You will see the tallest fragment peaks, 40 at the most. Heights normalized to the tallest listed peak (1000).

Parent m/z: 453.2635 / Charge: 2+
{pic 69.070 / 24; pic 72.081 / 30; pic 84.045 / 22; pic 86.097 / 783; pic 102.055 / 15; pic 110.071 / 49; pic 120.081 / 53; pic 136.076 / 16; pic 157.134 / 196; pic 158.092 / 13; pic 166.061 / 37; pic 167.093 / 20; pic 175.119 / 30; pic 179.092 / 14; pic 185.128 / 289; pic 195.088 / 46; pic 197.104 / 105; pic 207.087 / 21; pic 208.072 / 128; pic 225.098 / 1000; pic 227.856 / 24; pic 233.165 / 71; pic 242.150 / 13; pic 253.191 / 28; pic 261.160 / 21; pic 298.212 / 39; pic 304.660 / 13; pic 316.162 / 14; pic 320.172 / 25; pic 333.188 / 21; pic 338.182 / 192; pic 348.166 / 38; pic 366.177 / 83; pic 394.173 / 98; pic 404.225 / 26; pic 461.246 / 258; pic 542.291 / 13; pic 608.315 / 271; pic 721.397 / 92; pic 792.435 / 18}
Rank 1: IAIFGATGR (99%)
Mass error: -0.7 ppm; Precursor neutral mass: 904.512 Da
Ion assignments: 175.119 y1, 333.188 y3, 404.225 y4, 461.246 y5, 608.315 y6, 304.660 y6++, 721.397 y7, 792.435 y8, 185.128 b2, 298.212 b3, 158.092 y1-NH3, 316.162 y3-NH3, 157.134 a2, 233.165 int IF-CO, 261.160 int IF, 86.097 L/I immonium, 120.081 F immonium

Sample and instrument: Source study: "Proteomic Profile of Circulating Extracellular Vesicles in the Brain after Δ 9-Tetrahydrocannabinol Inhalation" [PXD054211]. Species sampled: Rattus norvegicus. Conditions of this sample: strain: Wistar; material: cerebrospinal fluid extracellular vesicles; extract: size-exclusion EV isolation, RIPA lysis, tryptic digest. Digestion of the proteins employed trypsin. MS used: Q Exactive HF-X.